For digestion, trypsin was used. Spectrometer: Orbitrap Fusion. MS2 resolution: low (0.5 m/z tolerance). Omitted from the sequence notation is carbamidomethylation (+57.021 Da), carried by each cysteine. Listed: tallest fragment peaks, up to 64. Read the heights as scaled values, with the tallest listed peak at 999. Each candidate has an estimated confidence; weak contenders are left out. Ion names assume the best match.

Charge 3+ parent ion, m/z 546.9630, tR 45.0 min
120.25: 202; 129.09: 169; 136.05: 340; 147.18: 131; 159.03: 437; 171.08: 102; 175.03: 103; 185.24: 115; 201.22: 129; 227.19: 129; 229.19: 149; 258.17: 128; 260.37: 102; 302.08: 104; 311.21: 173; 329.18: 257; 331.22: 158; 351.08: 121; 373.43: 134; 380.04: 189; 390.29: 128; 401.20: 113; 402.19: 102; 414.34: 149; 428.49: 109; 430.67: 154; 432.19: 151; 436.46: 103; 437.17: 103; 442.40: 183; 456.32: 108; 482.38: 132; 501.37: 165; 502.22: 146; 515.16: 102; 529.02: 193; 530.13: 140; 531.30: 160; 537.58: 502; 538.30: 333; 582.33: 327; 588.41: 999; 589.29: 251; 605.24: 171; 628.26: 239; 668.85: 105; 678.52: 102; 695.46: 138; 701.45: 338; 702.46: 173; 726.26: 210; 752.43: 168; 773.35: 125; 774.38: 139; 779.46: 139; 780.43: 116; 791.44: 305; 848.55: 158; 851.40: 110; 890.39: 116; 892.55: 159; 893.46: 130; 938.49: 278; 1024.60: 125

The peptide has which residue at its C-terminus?
Residue: lysine (K).

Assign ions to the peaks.
147.18 y1; 331.22 y3; 432.19 y4; 531.30 y5; 588.41 y6; 701.45 y7; 848.55 y8; 628.26 b6; 938.49 b8; 129.09 y1-H2O; 773.35 b7-H2O; 159.03 a2; 791.44 y14++ or b7; 136.05 Y immonium; 589.29 y6 13C; 702.46 y7 13C

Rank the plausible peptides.
- GEKSPEYFIGVTAIK (0.99)

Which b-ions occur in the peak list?
b6 and b8.